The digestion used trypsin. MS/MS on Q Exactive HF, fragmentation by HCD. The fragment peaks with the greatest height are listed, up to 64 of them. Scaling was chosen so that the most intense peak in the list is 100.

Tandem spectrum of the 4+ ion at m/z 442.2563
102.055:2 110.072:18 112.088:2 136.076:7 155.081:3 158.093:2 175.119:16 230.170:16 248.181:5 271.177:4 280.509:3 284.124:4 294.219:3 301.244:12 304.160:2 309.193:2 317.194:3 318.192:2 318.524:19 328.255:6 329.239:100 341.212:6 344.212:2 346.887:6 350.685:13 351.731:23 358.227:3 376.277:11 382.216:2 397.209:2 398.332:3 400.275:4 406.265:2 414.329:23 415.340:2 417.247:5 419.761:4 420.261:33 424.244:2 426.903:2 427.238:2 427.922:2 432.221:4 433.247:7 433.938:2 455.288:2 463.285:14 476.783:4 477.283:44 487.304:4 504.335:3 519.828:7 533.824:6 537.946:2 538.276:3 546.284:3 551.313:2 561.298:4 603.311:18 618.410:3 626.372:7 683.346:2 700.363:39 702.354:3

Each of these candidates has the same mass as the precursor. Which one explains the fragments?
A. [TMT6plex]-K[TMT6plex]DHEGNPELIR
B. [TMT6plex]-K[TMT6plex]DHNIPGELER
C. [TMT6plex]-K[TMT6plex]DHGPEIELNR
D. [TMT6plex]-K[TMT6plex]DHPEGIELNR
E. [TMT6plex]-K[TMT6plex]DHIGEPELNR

Candidate B: [TMT6plex]-K[TMT6plex]DHNIPGELER. Matched b and y ion counts: 5 for A, 14 for B, 5 for C, 5 for D and 5 for E.

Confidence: confident, 99%
Annotated peaks: Imm-E at 102.055; Imm-H at 110.072; Imm-R-NH3 at 112.088; internal PG at 155.081; y1-NH3 at 158.093; y1 at 175.119; whole tag at 230.170; b3^3+ at 280.509; internal PGE at 284.124; b1^2+ at 294.219; y2 at 304.160; b4^3+ at 318.524; y6^2+ at 350.685; b2^2+ at 351.731; internal IPGE at 397.209; y3 at 417.247; b3^2+ at 420.261; b4^2+ at 477.283; b5^2+ at 533.824; y4 at 546.284; y5 at 603.311; y6 at 700.363